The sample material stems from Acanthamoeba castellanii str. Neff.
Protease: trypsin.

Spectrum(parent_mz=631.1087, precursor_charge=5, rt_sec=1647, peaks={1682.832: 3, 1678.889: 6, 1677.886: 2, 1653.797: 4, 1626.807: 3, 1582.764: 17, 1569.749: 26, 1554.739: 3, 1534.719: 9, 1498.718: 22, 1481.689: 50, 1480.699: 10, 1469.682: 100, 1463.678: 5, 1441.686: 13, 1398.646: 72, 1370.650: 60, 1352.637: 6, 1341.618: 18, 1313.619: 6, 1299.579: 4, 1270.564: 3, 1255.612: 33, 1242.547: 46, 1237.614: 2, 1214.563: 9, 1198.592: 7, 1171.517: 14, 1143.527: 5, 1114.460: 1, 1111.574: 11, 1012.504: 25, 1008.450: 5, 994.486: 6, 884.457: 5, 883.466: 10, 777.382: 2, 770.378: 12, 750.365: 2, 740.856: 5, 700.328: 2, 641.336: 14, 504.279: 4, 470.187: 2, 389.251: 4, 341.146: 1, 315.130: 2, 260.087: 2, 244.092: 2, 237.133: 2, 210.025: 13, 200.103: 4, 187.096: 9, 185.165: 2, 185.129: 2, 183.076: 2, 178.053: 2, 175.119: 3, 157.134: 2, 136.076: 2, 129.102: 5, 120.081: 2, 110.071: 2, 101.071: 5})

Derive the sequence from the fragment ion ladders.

Since the precursor at m/z 631.1087 has charge 5+, its neutral mass is 3150.507 Da.

Stepping through the y ions from the C-terminus, beginning from water plus a proton (19.018):
y1 175.119: +156.101 = R
y3 389.251: +214.132 = tentatively L/I + T, order unknown
y4 504.279: +115.028 = D
y5 641.336: +137.057 = H
y6 770.378: +129.042 = E
y7 883.466: +113.088 = L/I
y8 1012.504: +129.038 = E
y9 1111.574: +99.070 = V
y10 1198.592: +87.018 = S
y11 1255.612: +57.020 = G
y12 1370.650: +115.038 = D
y13 1498.718: +128.068 = Q
y14 1569.749: +71.031 = A
y15 1682.832: +113.083 = L/I
Subtract the last y ion from the whole peptide (MH+): 1468.68 = a stretch that the mass alone does not identify

With a proton (1.007) as the starting point, the b ladder from the N-terminus reads:
b? 750.365: +749.358 = a stretch that the mass alone does not identify
b? 1008.450: +258.085 = maybe E + E
b? 1171.517: +163.067 = Y
b? 1242.547: +71.030 = A
b? 1341.618: +99.071 = V
b? 1398.646: +57.028 = G
b? 1469.682: +71.036 = A
b? 1582.764: +113.082 = L/I
b? 1653.797: +71.033 = A

Sequence with mass gaps: (749.358 Da)(258.085 Da)YAVGALAQDGSVELEHD(214.132 Da)R. Read L as L or I.

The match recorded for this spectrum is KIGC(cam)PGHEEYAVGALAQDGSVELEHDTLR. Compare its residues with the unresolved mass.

749.358: KIGC(cam)PGH, 749.364 by calculation
258.085: EE, 258.085 by calculation
214.132: TL, 214.132 by calculation
The whole peptide comes to 3150.504 Da, against 3150.507 measured.

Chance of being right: 0.99
Ion assignments: 101.071 = imm Q; 110.071 = imm H; 136.076 = imm Y; 157.134 = int AL-28; 175.119 = y_1; 185.129 = int AL; 200.103 = int AQ; 244.092 = int QD; 260.087 = int DGS; 315.130 = int AQD; 389.251 = y_3; 504.279 = y_4; 641.336 = y_5; 740.856 = y_13-18^2; 750.365 = b_7; 770.378 = y_6; 883.466 = y_7; 994.486 = y_8-18; 1008.450 = b_9; 1012.504 = y_8; 1111.574 = y_9; 1143.527 = a_10; 1171.517 = b_10; 1198.592 = y_10; 1214.563 = a_11; 1237.614 = y_11-18; 1242.547 = b_11; 1255.612 = y_11; 1341.618 = b_12; 1352.637 = y_12-18; 1370.650 = y_12; 1398.646 = b_13; 1441.686 = a_14; 1469.682 = b_14; 1480.699 = y_13-18; 1481.689 = y_13-17; 1498.718 = y_13; 1569.749 = y_14; 1582.764 = b_15; 1653.797 = b_16; 1682.832 = y_15